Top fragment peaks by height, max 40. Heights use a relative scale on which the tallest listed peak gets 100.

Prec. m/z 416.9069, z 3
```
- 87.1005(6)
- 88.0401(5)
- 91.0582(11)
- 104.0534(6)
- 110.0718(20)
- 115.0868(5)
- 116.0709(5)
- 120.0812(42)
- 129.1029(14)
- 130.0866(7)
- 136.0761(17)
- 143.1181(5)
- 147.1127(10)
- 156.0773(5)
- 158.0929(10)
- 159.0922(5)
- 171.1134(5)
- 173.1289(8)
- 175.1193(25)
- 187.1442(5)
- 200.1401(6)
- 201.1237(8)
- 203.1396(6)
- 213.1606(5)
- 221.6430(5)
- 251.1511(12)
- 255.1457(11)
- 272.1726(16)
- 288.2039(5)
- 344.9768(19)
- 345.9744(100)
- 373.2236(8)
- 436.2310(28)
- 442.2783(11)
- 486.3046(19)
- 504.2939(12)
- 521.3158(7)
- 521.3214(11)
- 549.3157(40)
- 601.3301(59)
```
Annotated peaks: 601.3301 y5, 549.3157 b5, 436.2310 b4, 175.1193 y1, 110.0718 imm. H, 486.3046 y4, 272.1726 y2, 251.1511 b2, 255.1457 y2-NH3, 521.3214 a5, 158.0929 y1-NH3, 373.2236 y3, 213.1606 internal LV, 88.0401 imm. D
Candidate sequences:
1. LHGQLVDLTPR, low
2. LHGQIVDLTPR, low
Leucine and isoleucine cannot be told apart here.
Measured neutral mass: 1247.699 Da

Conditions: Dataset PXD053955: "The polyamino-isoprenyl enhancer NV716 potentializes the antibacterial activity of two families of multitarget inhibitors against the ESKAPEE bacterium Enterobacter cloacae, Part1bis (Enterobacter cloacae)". The specimen is from Enterobacter cloacae. The sample: strain: ATCC 23355; material: cell lysate; extract: streptavidin enrichment of click-labelled proteins. Proteins were proteolysed with trypsin. Instrument = Q Exactive Plus. These are deconvoluted peaks, so an ion of higher charge, the precursor included, can appear at its 1+ m/z.